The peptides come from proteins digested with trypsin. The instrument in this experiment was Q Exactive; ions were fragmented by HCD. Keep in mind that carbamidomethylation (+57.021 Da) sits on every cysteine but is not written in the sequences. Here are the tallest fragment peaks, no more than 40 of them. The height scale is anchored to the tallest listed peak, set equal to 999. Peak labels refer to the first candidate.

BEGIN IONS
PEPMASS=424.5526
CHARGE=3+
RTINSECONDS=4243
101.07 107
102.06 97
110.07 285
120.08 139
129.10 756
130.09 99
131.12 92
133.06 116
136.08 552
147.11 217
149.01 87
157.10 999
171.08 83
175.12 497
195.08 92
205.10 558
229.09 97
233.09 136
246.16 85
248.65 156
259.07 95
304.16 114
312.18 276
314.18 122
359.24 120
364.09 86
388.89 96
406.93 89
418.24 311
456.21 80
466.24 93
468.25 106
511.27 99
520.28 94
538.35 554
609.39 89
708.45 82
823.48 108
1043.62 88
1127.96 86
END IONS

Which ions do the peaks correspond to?
102.06 = E immonium; 110.07 = H immonium; 175.12 = y1; 205.10 = a2; 233.09 = b2; 312.18 = y2; 511.27 = y9-H2O++; 520.28 = y9++; 538.35 = y4; 708.45 = y6; 823.48 = y7

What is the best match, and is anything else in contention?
{"TMESDGILLHR": "99%"}